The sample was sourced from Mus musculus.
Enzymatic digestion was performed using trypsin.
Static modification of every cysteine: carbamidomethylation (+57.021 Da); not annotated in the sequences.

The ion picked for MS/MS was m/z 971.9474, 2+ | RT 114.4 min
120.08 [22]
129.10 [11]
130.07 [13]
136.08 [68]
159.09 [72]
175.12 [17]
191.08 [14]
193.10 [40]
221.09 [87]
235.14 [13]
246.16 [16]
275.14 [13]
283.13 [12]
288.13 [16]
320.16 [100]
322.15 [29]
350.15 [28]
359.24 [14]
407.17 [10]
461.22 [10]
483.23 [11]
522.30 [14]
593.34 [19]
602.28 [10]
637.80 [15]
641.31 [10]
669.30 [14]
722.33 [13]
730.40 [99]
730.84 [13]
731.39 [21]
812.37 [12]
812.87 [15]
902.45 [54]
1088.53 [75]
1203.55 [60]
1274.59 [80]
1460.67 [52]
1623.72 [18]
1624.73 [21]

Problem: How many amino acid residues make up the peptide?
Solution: Length: 16 residues.

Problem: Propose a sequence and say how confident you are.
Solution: GYVYWADWGDHAYIAR
Estimated probability: 0.99
Lower-ranked matches: -

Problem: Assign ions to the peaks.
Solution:
y1 175.12
y2 246.16
y3 359.24
y4 522.30
y5 593.34
y6 730.40
y8 902.45
y9 1088.53
y10 1203.55
y10++ 602.28
y11 1274.59
y11++ 637.80
y12 1460.67
y12++ 730.84
y13++ 812.37
b2 221.09
b3 320.16
b4 483.23
b5 669.30
b6-H2O 722.33
a2 193.10
a5 641.31
int(YW-CO) 322.15
int(YW) 350.15
imm(Y) 136.08
imm(W) 159.09
y13++ iso1 812.87

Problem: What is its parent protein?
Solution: Low-density lipoprotein receptor-related protein 2 (Lrp2, A2ARV4), residues 3335 to 3350.

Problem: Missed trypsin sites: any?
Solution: No, none.

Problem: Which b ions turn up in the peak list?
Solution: b2, b3, b4 and b5.

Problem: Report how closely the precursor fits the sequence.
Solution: Compared with the calculated m/z (971.9472), the error amounts to +0.2 ppm.